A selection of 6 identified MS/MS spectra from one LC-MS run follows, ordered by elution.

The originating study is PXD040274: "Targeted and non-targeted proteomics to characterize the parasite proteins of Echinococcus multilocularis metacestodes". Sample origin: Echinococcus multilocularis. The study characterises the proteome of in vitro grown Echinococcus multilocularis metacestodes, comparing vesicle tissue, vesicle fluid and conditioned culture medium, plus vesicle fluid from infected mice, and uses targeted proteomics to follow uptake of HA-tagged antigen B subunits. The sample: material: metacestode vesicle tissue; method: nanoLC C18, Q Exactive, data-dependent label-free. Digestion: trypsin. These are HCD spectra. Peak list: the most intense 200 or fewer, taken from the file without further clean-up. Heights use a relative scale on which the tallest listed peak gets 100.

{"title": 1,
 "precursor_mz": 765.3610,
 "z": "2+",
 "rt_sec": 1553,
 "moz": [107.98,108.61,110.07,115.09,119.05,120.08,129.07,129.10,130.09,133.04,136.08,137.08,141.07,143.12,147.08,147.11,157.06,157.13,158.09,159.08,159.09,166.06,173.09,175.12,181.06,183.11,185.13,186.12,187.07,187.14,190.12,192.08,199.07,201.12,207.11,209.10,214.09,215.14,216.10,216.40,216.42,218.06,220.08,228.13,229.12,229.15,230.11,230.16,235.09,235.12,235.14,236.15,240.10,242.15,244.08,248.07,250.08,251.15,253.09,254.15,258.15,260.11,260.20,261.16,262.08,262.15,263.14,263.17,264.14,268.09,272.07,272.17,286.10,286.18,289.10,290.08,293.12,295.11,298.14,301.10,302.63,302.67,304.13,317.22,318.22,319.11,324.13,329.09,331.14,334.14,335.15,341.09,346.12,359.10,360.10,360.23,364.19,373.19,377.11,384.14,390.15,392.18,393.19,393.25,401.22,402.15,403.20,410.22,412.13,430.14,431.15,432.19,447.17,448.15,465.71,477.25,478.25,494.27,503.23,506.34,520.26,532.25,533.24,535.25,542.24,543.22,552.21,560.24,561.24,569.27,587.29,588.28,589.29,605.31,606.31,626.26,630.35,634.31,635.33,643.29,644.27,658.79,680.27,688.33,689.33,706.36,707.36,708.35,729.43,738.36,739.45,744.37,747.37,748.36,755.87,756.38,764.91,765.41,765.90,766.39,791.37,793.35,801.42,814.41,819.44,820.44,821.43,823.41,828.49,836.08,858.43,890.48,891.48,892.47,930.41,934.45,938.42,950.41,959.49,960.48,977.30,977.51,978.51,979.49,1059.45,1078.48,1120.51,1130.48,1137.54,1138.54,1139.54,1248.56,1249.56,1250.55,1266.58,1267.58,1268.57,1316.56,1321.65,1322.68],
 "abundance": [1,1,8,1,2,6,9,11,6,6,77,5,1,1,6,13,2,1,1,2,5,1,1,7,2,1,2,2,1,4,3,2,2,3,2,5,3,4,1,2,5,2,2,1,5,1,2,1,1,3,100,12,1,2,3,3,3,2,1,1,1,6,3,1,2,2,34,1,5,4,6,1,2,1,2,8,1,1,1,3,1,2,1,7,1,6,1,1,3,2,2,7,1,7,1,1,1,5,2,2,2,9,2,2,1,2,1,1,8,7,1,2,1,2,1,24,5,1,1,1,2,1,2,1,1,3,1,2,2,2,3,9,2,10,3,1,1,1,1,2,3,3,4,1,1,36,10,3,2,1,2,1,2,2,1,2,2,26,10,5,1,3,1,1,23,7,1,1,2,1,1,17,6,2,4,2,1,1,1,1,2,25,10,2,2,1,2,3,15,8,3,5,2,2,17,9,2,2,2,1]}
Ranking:
* YVEC[Carbamidomethyl]SALTQC[Carbamidomethyl]GLK as its M+1 isotope	secure, 99%
Bond coverage: 11 of 12; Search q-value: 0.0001; Protein's organism: Echinococcus multilocularis
Peaks accounted for:
129.10 y1-H2O
130.09 y1-NH3
133.04 immonium C(cam)
136.08 immonium Y
137.08 immonium Y 13C
141.07 internal-SA-H2O
147.11 y1
157.13 internal-AL-CO
159.08 internal-SA
185.13 internal-AL
187.14 internal-LT-CO
201.12 internal-VE-CO
215.14 internal-LT
218.06 internal-C[Carbamidomethyl]G
220.08 internal-C[Carbamidomethyl]S-CO
229.12 internal-VE
230.11 internal-TQ
235.14 a2
236.15 a2 13C
248.07 internal-C[Carbamidomethyl]S
260.20 y2
262.08 internal-EC[Carbamidomethyl]-CO
263.14 b2
264.14 b2 13C
272.07 internal-EC[Carbamidomethyl]-H2O
286.18 internal-ALT
289.10 internal-QC[Carbamidomethyl]
290.08 internal-EC[Carbamidomethyl]
301.10 internal-C[Carbamidomethyl]SA-H2O
317.22 y3
318.22 y3 13C
319.11 internal-C[Carbamidomethyl]SA
331.14 internal-C[Carbamidomethyl]GL
346.12 internal-QC[Carbamidomethyl]G
359.10 internal-EC[Carbamidomethyl]S-H2O
360.10 internal-EC[Carbamidomethyl]S-H2O 13C
364.19 a3
377.11 internal-EC[Carbamidomethyl]S
390.15 internal-TQC[Carbamidomethyl]
392.18 b3
393.19 b3 13C
401.22 y7-H2O^2
410.22 y7^2
432.19 internal-C[Carbamidomethyl]SAL
447.17 internal-TQC[Carbamidomethyl]G
477.25 y4
478.25 y4 13C
503.23 internal-LTQC[Carbamidomethyl]
552.21 b4
569.27 y10^2
588.28 y5-NH3
589.29 y5-NH3 13C
605.31 y5
606.31 y5 13C
689.33 y6-NH3
706.36 y6
707.36 y6 13C
708.35 y6 13C2
819.44 y7
820.44 y7 13C
890.48 y8
891.48 y8 13C
960.48 y9-NH3
977.51 y9
978.51 y9 13C
1120.51 y10-NH3
1137.54 y10
1138.54 y10 13C
1139.54 y10 13C2
1248.56 y11-H2O
1249.56 y11-H2O 13C
1266.58 y11
1267.58 y11 13C

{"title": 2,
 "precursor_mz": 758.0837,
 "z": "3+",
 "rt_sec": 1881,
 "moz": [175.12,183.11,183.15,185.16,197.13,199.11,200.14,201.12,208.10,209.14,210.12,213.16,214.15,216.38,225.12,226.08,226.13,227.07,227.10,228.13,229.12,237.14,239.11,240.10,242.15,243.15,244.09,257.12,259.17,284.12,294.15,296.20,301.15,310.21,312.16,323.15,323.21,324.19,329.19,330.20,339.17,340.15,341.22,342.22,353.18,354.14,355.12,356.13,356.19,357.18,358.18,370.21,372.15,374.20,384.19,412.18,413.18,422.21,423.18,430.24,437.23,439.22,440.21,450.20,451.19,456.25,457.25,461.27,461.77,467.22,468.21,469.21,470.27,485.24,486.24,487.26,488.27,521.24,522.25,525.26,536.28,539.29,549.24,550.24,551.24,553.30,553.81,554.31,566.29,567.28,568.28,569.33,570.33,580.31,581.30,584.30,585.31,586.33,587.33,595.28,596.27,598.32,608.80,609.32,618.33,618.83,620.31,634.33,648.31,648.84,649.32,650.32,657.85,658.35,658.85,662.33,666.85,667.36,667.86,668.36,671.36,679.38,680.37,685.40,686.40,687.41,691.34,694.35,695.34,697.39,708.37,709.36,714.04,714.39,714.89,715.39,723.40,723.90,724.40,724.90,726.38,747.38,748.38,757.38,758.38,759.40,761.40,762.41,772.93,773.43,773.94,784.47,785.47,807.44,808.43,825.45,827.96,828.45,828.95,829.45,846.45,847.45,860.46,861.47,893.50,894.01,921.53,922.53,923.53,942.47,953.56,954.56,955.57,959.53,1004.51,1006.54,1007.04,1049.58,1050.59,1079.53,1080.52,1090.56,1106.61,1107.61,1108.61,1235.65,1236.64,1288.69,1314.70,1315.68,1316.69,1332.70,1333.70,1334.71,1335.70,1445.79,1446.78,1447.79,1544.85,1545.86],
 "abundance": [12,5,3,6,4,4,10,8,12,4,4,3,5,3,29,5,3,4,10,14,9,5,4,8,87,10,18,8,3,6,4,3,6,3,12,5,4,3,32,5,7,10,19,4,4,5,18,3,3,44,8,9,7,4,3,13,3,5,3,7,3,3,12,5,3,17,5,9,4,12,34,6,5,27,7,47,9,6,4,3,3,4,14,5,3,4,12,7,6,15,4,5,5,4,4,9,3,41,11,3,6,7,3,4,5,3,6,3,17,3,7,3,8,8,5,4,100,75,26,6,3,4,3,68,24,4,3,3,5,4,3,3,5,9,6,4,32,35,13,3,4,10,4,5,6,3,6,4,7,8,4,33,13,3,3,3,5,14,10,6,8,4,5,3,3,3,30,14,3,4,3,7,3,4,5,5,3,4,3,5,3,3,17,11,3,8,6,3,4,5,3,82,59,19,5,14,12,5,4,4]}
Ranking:
* LQQDLQVLPEGQHVVVGTPGR as its M+2 isotope	secure, 99%
Bond coverage: 18 of 20; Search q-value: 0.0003; Protein's organism: Echinococcus multilocularis
Peaks accounted for:
175.12 y1
185.16 internal-VL-CO
199.11 internal-TP
200.14 internal-QV-CO
201.12 internal-DL-CO
209.14 internal-HV-CO
213.16 internal-VL
214.15 a2
225.12 b2-NH3
226.13 b2-NH3 13C
227.10 internal-PE
228.13 internal-QV
229.12 internal-DL
237.14 internal-HV
242.15 b2
243.15 b2 13C
244.09 internal-QD
257.12 internal-QQ
284.12 internal-PEG
310.21 internal-VLP
312.16 y3-NH3
323.15 internal-GQH
329.19 y3
330.20 y3 13C
341.22 internal-LQV
342.22 internal-LQV 13C
353.18 b3-NH3
357.18 internal-QDL
358.18 internal-QDL 13C
370.21 b3
372.15 internal-QQD
412.18 internal-PEGQ
413.18 internal-PEGQ 13C
422.21 internal-GQHV
430.24 y4
456.25 internal-DLQV
457.25 internal-DLQV 13C
461.27 y9^2
461.77 y9^2 13C
467.22 b4-H2O
468.21 b4-NH3
469.21 b4-NH3 13C
485.24 b4
486.24 b4 13C
487.26 y5
488.27 y5 13C
549.24 internal-PEGQH
550.24 internal-PEGQH 13C
551.24 internal-PEGQH 13C2
553.81 y11^2
554.31 y11^2 13C
570.33 a5
580.31 b5-H2O
586.33 y6
587.33 y6 13C
598.32 b5
609.32 y12-H2O^2
618.33 y12^2
618.83 y12^2 13C
648.31 internal-PEGQHV
657.85 y13-H2O^2
658.35 y13-H2O^2 13C
658.85 y13-H2O^2 13C2
666.85 y13^2
667.36 y13^2 13C
667.86 y13^2 13C2
668.36 y13^2 13C3
685.40 y7
686.40 y7 13C
687.41 y7 13C2
708.37 b6-H2O
709.36 b6-NH3
714.39 y14-H2O^2
714.89 y14-H2O^2 13C
715.39 y14-H2O^2 13C2
723.40 y14^2
723.90 y14^2 13C
724.40 y14^2 13C2
724.90 y14^2 13C3
726.38 b6
772.93 y15^2
773.43 y15^2 13C
773.94 y15^2 13C2
784.47 y8
785.47 y8 13C
807.44 b7-H2O
808.43 b7-NH3
825.45 b7
827.96 y16-H2O^2
828.45 y16-NH3^2
828.95 y16-NH3^2 13C
829.45 y16-NH3^2 13C2
893.50 y17^2
921.53 y9
922.53 y9 13C
923.53 y9 13C2
1006.54 y19-NH3^2
1007.04 y19-NH3^2 13C
1049.58 y10
1050.59 y10 13C
1106.61 y11
1107.61 y11 13C
1108.61 y11 13C2
1235.65 y12
1236.64 y12 13C
1314.70 y13-H2O
1315.68 y13-NH3
1316.69 y13-NH3 13C
1332.70 y13
1333.70 y13 13C
1334.71 y13 13C2
1335.70 y13 13C3
1445.79 y14
1446.78 y14 13C
1447.79 y14 13C2
1544.85 y15
1545.86 y15 13C

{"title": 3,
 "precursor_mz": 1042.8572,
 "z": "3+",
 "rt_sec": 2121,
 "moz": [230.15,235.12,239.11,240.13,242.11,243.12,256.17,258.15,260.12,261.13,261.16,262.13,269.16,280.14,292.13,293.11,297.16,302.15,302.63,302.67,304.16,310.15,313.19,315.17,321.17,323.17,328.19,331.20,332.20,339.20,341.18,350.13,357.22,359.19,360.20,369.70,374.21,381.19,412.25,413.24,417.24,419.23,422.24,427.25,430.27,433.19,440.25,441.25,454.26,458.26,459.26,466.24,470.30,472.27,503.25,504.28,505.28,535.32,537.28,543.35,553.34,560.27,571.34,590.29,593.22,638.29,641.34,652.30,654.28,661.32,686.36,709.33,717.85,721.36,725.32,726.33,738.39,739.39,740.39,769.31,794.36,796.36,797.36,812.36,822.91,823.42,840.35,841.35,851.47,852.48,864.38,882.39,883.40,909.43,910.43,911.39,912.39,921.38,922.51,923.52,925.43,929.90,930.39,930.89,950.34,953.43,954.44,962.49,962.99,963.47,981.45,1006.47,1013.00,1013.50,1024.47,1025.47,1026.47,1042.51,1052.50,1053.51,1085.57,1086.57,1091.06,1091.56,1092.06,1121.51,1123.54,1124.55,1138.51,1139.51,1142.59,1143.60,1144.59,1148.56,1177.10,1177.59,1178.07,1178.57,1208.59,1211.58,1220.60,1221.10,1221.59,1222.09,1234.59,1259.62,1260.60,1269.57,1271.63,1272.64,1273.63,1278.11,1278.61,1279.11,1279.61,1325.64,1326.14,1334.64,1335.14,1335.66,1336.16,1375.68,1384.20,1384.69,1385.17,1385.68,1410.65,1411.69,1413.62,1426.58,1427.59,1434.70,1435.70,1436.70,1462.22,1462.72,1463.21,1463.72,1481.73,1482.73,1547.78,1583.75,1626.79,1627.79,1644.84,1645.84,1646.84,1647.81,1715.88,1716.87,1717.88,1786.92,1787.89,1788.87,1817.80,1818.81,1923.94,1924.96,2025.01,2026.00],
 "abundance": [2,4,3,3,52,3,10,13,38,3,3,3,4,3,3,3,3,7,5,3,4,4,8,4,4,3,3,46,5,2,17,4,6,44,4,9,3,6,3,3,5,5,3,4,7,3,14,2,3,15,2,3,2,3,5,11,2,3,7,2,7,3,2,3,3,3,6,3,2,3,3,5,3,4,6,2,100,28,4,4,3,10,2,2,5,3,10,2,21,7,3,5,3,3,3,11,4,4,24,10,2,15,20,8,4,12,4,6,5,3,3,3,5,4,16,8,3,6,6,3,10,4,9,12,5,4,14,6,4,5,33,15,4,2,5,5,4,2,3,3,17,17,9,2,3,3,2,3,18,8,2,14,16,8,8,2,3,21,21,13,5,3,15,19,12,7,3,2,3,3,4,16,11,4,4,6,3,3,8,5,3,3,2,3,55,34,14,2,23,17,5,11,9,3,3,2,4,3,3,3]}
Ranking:
* TTGVVLDSGDGVTHAAPIYEGYALPHSIER as its M+1 isotope	secure, 99%
Bond coverage: 26 of 29; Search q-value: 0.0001; Protein's organism: Echinococcus multilocularis
Peaks accounted for:
235.12 internal-PH
239.11 internal-TH
240.13 internal-AAP
242.11 b3-H2O
243.12 b3-H2O 13C
256.17 internal-GVV
258.15 internal-TGV
260.12 b3
261.13 b3 13C
280.14 internal-HAA
292.13 internal-GYA
293.11 internal-YE
304.16 y2
310.15 internal-THA
321.17 y5^2
328.19 internal-VLD
331.20 a4
332.20 a4 13C
341.18 b4-H2O
350.13 internal-YEG
359.19 b4
360.20 b4 13C
369.70 y6^2
374.21 internal-PIY
381.19 internal-THAA
417.24 y3
427.25 internal-VVLD
430.27 a5
440.25 b5-H2O
441.25 b5-H2O 13C
458.26 b5
459.26 b5 13C
503.25 internal-PIYE
504.28 y4
505.28 y4 13C
543.35 a6
553.34 b6-H2O
560.27 internal-PIYEG
571.34 b6
641.34 y5
661.32 b14-H2O^2
686.36 b7
717.85 y12^2
721.36 y6-NH3
738.39 y6
739.39 y6 13C
740.39 y6 13C2
822.91 y14^2
823.42 y14^2 13C
851.47 y7
852.48 y7 13C
922.51 y8
923.52 y8 13C
962.49 y17^2
962.99 y17^2 13C
1013.00 y18^2
1013.50 y18^2 13C
1085.57 y9
1086.57 y9 13C
1091.06 y20^2
1091.56 y20^2 13C
1092.06 y20^2 13C2
1142.59 y10
1143.60 y10 13C
1144.59 y10 13C2
1148.56 y21^2
1177.10 y22^2
1177.59 y22^2 13C
1211.58 y23-H2O^2
1220.60 y23^2
1221.10 y23^2 13C
1221.59 y23^2 13C2
1222.09 y23^2 13C3
1271.63 y11
1272.64 y11 13C
1273.63 y11 13C2
1278.11 y24^2
1278.61 y24^2 13C
1279.11 y24^2 13C2
1279.61 y24^2 13C3
1325.64 y25-H2O^2
1326.14 y25-H2O^2 13C
1334.64 y25^2
1335.14 y25^2 13C
1375.68 y26-NH3^2
1384.20 y26^2
1384.69 y26^2 13C
1411.69 b28^2
1434.70 y12
1435.70 y12 13C
1436.70 y12 13C2
1462.22 y28^2
1462.72 y28^2 13C
1481.73 b16
1482.73 b16 13C
1547.78 y13
1627.79 y14-NH3
1644.84 y14
1645.84 y14 13C
1646.84 y14 13C2
1715.88 y15
1716.87 y15 13C
1717.88 y15 13C2
1786.92 y16
1923.94 y17
1924.96 y17 13C
2025.01 y18
2026.00 y18 13C

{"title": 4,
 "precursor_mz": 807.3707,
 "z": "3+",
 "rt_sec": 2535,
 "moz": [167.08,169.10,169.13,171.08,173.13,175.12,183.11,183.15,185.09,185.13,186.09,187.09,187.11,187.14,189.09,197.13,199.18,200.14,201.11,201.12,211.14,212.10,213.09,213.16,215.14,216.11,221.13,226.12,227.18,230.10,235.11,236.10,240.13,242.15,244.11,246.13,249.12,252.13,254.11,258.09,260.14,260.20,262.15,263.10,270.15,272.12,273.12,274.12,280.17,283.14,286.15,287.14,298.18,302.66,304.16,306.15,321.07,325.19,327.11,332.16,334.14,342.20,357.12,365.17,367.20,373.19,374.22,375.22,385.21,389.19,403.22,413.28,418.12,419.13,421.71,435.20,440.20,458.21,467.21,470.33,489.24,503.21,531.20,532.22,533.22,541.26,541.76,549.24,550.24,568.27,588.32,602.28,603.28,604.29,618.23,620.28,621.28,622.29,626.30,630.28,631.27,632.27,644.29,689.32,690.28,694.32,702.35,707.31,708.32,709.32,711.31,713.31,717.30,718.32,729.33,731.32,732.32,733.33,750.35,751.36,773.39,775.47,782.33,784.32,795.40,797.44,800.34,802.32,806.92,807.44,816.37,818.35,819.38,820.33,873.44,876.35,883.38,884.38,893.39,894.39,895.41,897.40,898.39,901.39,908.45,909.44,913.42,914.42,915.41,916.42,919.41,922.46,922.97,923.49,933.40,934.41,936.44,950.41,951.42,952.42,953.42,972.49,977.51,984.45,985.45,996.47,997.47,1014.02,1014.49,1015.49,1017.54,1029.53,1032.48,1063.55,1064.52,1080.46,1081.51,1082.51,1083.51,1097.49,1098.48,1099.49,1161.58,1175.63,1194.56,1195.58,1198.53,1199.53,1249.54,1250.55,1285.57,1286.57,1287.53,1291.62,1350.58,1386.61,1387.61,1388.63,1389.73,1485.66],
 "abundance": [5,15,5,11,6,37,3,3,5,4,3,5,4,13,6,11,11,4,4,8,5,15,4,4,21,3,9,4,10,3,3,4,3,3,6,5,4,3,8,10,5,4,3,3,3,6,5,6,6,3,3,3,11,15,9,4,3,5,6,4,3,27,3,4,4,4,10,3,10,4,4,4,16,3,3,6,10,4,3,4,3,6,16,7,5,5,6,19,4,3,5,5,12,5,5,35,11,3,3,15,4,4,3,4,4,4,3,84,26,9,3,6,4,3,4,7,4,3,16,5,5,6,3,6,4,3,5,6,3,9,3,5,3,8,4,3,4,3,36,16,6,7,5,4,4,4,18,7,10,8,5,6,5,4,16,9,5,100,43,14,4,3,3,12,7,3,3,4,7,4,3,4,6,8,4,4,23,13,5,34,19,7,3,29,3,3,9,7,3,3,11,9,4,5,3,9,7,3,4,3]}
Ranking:
* LTTSPC[Carbamidomethyl]C[Carbamidomethyl]IVTSTFGWSANMER as its M+2 isotope	secure, 99%
Bond coverage: 15 of 20; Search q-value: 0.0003; Protein's organism: Echinococcus multilocularis
Peaks accounted for:
167.08 internal-SP-H2O
171.08 internal-TS-H2O
173.13 internal-VT-CO
175.12 y1
183.11 internal-VT-H2O
185.09 internal-SP
186.09 internal-AN
187.14 a2
189.09 internal-TS
197.13 b2-H2O
201.12 internal-VT
213.16 internal-IV
215.14 b2
216.11 internal-GW-CO
221.13 internal-TF-CO
230.10 internal-PC[Carbamidomethyl]-CO
244.11 internal-GW
246.13 internal-C[Carbamidomethyl]I-CO
249.12 internal-TF
258.09 internal-PC[Carbamidomethyl]
273.12 internal-SAN
274.12 internal-C[Carbamidomethyl]I
287.14 y2-NH3
298.18 b3-H2O
304.16 y2
306.15 internal-TFG
321.07 internal-C[Carbamidomethyl]C[Carbamidomethyl]
373.19 internal-C[Carbamidomethyl]IV
385.21 b4-H2O
403.22 b4
418.12 internal-PC[Carbamidomethyl]C[Carbamidomethyl]
419.13 internal-PC[Carbamidomethyl]C[Carbamidomethyl] 13C
435.20 y3
531.20 internal-PC[Carbamidomethyl]C[Carbamidomethyl]I
532.22 y4-NH3
533.22 y4-NH3 13C
549.24 y4
550.24 y4 13C
602.28 y5-H2O
603.28 y5-H2O 13C
604.29 y5-H2O 13C2
620.28 y5
621.28 y5 13C
622.29 y5 13C2
630.28 internal-PC[Carbamidomethyl]C[Carbamidomethyl]IV
690.28 y6-NH3
707.31 y6
708.32 y6 13C
709.32 y6 13C2
731.32 internal-PC[Carbamidomethyl]C[Carbamidomethyl]IVT
732.32 internal-PC[Carbamidomethyl]C[Carbamidomethyl]IVT 13C
733.33 internal-PC[Carbamidomethyl]C[Carbamidomethyl]IVT 13C2
802.32 b7-H2O
820.33 b7
893.39 y7
894.39 y7 13C
895.41 y7 13C2
915.41 b8-H2O
950.41 y8
951.42 y8 13C
952.42 y8 13C2
953.42 y8 13C3
1032.48 b9
1080.46 y9-NH3
1097.49 y9
1098.48 y9 13C
1099.49 y9 13C2
1198.53 y10
1199.53 y10 13C
1285.57 y11
1286.57 y11 13C
1386.61 y12
1387.61 y12 13C

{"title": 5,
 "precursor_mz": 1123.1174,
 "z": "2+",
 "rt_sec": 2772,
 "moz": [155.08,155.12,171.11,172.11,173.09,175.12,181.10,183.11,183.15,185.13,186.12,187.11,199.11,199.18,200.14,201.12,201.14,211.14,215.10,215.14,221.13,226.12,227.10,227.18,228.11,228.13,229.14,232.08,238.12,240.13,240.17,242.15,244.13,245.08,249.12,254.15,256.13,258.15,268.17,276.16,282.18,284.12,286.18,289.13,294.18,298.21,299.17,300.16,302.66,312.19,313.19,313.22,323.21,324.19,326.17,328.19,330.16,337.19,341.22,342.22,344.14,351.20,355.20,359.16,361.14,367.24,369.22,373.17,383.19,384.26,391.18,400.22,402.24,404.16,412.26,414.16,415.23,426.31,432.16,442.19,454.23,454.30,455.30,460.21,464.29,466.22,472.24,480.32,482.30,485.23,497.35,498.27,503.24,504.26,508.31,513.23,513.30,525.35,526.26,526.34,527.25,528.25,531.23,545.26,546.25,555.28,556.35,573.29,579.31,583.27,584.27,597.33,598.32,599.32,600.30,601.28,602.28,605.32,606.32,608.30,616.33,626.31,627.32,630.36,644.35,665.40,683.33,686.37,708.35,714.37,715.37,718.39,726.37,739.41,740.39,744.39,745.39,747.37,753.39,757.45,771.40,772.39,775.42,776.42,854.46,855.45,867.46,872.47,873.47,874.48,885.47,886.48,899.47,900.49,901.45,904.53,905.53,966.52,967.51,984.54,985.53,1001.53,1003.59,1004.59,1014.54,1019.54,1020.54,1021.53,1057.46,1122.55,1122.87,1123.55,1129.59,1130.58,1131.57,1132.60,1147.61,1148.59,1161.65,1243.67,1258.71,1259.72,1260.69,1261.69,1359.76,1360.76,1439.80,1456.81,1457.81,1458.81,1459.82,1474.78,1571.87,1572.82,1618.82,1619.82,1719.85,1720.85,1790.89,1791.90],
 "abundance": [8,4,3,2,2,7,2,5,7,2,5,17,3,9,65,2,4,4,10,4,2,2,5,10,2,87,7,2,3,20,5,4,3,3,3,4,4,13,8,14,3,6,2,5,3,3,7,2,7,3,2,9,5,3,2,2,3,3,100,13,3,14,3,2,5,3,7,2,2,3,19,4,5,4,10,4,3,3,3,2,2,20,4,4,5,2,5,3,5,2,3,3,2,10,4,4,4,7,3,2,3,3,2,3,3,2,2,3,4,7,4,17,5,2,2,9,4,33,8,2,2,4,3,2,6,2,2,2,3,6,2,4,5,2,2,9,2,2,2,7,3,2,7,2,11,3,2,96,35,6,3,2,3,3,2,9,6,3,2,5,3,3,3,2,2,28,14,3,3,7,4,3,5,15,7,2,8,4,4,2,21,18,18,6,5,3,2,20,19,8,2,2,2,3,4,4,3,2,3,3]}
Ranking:
* NILIATGSDVIQFPGITIDEK as its M+1 isotope	secure, 99%
Bond coverage: 17 of 20; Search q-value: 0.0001; Protein's organism: Echinococcus multilocularis
Peaks accounted for:
155.08 internal-PG
171.11 internal-GI
173.09 internal-AT
185.13 internal-IA
187.11 internal-DV-CO
199.18 internal-IL-CO
200.14 a2
201.14 a2 13C
215.10 internal-DV
215.14 internal-IT
227.18 internal-IL
228.13 b2
229.14 b2 13C
242.15 internal-IQ
245.08 internal-DE
258.15 y2-H2O
268.17 internal-PGI
276.16 y2
286.18 internal-IAT
298.21 internal-LIA
313.22 a3
323.21 b3-H2O
324.19 b3-NH3
328.19 internal-DVI
330.16 internal-TID
341.22 b3
342.22 b3 13C
359.16 internal-GSDV
361.14 internal-TGSD
373.17 y3-H2O
391.18 y3
415.23 internal-FPGI
426.31 a4
454.30 b4
455.30 b4 13C
497.35 a5
504.26 y4
508.31 b5-NH3
525.35 b5
597.33 internal-PGITID
605.32 y5
606.32 y5 13C
665.40 b7-H2O
718.39 y6
772.39 y14-H2O^2
775.42 y7
776.42 y7 13C
854.46 y8-H2O
867.46 b9-H2O
872.47 y8
873.47 y8 13C
874.48 y8 13C2
885.47 b9
966.52 b10-H2O
967.51 b10-NH3
984.54 b10
1001.53 y9-H2O
1019.54 y9
1020.54 y9 13C
1129.59 y10-H2O
1130.58 y10-NH3
1147.61 y10
1243.67 y11-NH3
1260.69 y11
1261.69 y11 13C
1359.76 y12
1360.76 y12 13C
1474.78 y13
1618.82 y15
1619.82 y15 13C
1719.85 y16
1720.85 y16 13C
1790.89 y17
1791.90 y17 13C

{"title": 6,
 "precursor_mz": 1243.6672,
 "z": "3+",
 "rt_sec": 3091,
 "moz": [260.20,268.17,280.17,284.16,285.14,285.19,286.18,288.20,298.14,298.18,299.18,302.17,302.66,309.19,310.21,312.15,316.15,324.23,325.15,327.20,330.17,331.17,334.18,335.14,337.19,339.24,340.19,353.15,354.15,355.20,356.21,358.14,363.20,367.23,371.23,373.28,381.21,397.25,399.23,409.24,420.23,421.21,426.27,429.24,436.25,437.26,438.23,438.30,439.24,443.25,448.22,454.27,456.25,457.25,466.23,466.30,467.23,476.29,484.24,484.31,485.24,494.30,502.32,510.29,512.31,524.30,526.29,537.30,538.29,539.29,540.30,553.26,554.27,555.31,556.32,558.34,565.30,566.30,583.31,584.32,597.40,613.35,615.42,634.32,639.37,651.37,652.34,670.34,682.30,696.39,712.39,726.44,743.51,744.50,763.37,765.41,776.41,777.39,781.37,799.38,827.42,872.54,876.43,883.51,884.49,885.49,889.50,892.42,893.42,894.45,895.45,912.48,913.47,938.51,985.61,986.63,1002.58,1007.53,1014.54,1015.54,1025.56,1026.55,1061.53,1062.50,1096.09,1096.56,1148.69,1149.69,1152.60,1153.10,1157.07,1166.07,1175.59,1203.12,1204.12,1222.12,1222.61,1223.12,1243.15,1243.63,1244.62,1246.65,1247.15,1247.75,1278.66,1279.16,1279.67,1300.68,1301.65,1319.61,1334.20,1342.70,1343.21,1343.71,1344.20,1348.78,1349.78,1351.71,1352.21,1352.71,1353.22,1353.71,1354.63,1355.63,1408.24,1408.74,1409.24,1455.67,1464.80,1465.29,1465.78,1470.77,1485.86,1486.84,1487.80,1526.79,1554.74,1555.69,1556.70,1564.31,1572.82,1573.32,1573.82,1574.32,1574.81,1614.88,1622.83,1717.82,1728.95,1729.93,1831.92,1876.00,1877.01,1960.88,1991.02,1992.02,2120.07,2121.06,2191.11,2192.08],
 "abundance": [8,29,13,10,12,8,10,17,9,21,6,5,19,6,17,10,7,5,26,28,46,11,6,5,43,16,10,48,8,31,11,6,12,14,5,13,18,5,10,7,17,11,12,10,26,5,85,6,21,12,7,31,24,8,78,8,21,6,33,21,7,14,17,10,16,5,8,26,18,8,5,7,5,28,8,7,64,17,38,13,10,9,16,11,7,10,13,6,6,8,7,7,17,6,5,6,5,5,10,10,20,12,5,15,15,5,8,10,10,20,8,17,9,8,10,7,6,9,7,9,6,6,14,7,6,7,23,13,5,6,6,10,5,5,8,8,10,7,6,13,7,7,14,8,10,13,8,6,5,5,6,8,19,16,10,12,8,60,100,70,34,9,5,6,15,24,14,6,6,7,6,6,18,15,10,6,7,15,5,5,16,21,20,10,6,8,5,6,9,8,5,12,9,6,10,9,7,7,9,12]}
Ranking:
* ESGPLVSELLPLSTLAEDFNEHTVYLEKLELLK as its M+2 isotope	secure, 99%
Bond coverage: 25 of 32; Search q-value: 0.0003; Protein's organism: Echinococcus multilocularis
Peaks accounted for:
260.20 y2
268.17 internal-GPL
280.17 internal-PLS-H2O
284.16 internal-LST-H2O
286.18 internal-TLA
298.14 internal-VSE-H2O
298.18 internal-PLS
299.18 internal-PLS 13C
302.17 internal-LST
310.21 internal-PLV
312.15 internal-SEL-H2O
316.15 internal-VSE
324.23 internal-LLP
330.17 internal-SEL
331.17 internal-SEL 13C
353.15 b4-H2O
354.15 b4-H2O 13C
355.20 internal-SGPL
367.23 internal-GPLV
371.23 internal-LEK
373.28 y3
399.23 internal-PLST
429.24 internal-LVSE
443.25 internal-SELL
456.25 a5
457.25 a5 13C
466.23 b5-H2O
467.23 b5-H2O 13C
484.24 b5
484.31 y4-H2O
485.24 b5 13C
502.32 y4
555.31 a6
556.32 a6 13C
565.30 b6-H2O
566.30 b6-H2O 13C
583.31 b6
597.40 y5-H2O
615.42 y5
639.37 internal-PLVSEL
652.34 b7-H2O
670.34 b7
743.51 y6
744.50 y6 13C
781.37 b8-H2O
799.38 b8
872.54 y7
894.45 b9-H2O
895.45 b9-H2O 13C
912.48 b9
913.47 b9 13C
938.51 y15^2
1007.53 b10-H2O
1025.56 b10
1096.09 y18^2
1148.69 y9
1152.60 y19^2
1153.10 y19^2 13C
1203.12 y20^2
1246.65 y21^2
1247.15 y21^2 13C
1247.75 y10
1342.70 y23-H2O^2
1343.21 y23-NH3^2
1343.71 y23-NH3^2 13C
1348.78 y11
1349.78 y11 13C
1351.71 y23^2
1352.21 y23^2 13C
1352.71 y23^2 13C2
1353.22 y23^2 13C3
1408.24 y24^2
1408.74 y24^2 13C
1409.24 y24^2 13C2
1464.80 y25^2
1465.29 y25^2 13C
1465.78 y25^2 13C2
1485.86 y12
1564.31 y27-NH3^2
1572.82 y27^2
1573.32 y27^2 13C
1573.82 y27^2 13C2
1574.32 y27^2 13C3
1614.88 y13
1728.95 y14
1876.00 y15
1877.01 y15 13C
1991.02 y16
1992.02 y16 13C
2120.07 y17
2121.06 y17 13C
2191.11 y18